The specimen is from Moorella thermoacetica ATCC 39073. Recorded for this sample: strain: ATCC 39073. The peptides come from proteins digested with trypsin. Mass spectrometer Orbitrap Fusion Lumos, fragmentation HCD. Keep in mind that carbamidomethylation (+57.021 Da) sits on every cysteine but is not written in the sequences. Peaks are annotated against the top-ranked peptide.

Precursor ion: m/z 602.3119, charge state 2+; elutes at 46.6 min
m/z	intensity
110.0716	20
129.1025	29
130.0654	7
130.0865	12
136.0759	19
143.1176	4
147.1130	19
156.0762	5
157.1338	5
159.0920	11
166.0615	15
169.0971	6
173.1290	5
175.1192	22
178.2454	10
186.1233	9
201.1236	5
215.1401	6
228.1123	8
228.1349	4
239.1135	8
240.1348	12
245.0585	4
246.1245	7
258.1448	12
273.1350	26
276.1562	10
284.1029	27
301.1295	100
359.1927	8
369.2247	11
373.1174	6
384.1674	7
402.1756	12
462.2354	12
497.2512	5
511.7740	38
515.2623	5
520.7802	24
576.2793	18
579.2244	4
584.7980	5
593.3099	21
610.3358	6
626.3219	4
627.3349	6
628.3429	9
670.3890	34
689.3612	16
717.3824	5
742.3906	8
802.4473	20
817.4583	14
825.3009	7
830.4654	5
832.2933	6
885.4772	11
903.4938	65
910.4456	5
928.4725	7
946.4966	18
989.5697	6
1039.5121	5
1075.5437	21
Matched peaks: {"301.1295": "b2", "903.4938": "y7", "511.7740": "y8-H2O(2+)", "129.1025": "y1-H2O", "273.1350": "a2", "520.7802": "y8(2+)", "593.3099": "prec-H2O(2+)", "110.0716": "immonium H", "802.4473": "y6", "147.1130": "y1", "136.0759": "immonium Y", "576.2793": "y4", "689.3612": "y5", "462.2354": "y3", "402.1756": "b3", "130.0865": "y1-NH3", "258.1448": "y2-H2O", "885.4772": "y7-H2O", "159.0920": "immonium W", "276.1562": "y2", "628.3429": "b5", "239.1135": "int HT", "742.3906": "b6", "384.1674": "b3-H2O", "928.4725": "b7", "215.1401": "int TL", "610.3358": "b5-H2O", "515.2623": "b4", "497.2512": "b4-H2O", "228.1349": "int IN"}
Leading candidate: YHTLINWEK
Reliability: 99%
Theoretical neutral mass: 1202.6084 Da
Mass error: +0.7 ppm
Matched intensity: 64%
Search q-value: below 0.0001
Observed mass: 1202.609 Da
Residues whose order the peaks leave open: none